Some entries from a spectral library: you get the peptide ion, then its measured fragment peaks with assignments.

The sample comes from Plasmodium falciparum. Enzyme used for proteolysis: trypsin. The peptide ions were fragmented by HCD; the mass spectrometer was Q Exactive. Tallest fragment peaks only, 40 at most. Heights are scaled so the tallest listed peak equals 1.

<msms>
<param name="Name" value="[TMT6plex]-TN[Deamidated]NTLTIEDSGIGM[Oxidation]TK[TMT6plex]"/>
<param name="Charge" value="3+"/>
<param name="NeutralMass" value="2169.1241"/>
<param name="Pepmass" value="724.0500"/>
<ms2>
  <p mz="110.0716" intensity="0.10"/>
  <p mz="124.0395" intensity="0.10"/>
  <p mz="143.1180" intensity="0.13"/>
  <p mz="187.1442" intensity="0.33" annotation="internal TL-CO"/>
  <p mz="197.1286" intensity="0.10" annotation="internal TL-H2O"/>
  <p mz="215.1391" intensity="0.22" annotation="internal TL"/>
  <p mz="227.0663" intensity="0.09"/>
  <p mz="230.1703" intensity="0.64" annotation="intact tag"/>
  <p mz="243.1340" intensity="0.08" annotation="internal IE"/>
  <p mz="248.1808" intensity="0.21"/>
  <p mz="296.0878" intensity="0.09"/>
  <p mz="300.1894" intensity="0.10"/>
  <p mz="331.2178" intensity="0.08" annotation="b1"/>
  <p mz="376.2758" intensity="0.60" annotation="y1"/>
  <p mz="429.2321" intensity="0.20"/>
  <p mz="438.2373" intensity="0.20"/>
  <p mz="446.2449" intensity="0.35" annotation="b2"/>
  <p mz="459.3127" intensity="0.12" annotation="y2-H2O"/>
  <p mz="471.7767" intensity="0.09"/>
  <p mz="477.3235" intensity="0.53" annotation="y2"/>
  <p mz="560.2881" intensity="0.30" annotation="b3"/>
  <p mz="560.3607" intensity="0.22" annotation="y3-CH4SO"/>
  <p mz="617.3096" intensity="0.10"/>
  <p mz="617.3821" intensity="1.00" annotation="y4-CH4SO"/>
  <p mz="633.3406" intensity="0.20" annotation="a4"/>
  <p mz="643.3250" intensity="0.14" annotation="b4-H2O"/>
  <p mz="661.3354" intensity="0.75" annotation="b4"/>
  <p mz="681.3805" intensity="0.31" annotation="y4"/>
  <p mz="730.4662" intensity="0.10" annotation="y5-CH4SO"/>
  <p mz="746.4246" intensity="0.16" annotation="a5"/>
  <p mz="774.4198" intensity="0.47" annotation="b5"/>
  <p mz="787.4880" intensity="0.12" annotation="y6-CH4SO"/>
  <p mz="831.4409" intensity="0.13"/>
  <p mz="847.4724" intensity="0.08" annotation="a6"/>
  <p mz="857.4568" intensity="0.63" annotation="b6-H2O"/>
  <p mz="874.5197" intensity="0.08" annotation="y7-CH4SO"/>
  <p mz="875.4676" intensity="0.47" annotation="b6"/>
  <p mz="970.5412" intensity="0.08" annotation="b7-H2O"/>
  <p mz="988.5524" intensity="0.08" annotation="b7"/>
  <p mz="989.5497" intensity="0.09" annotation="y8-CH4SO"/>
</ms2>
</msms>
Conf.: 95%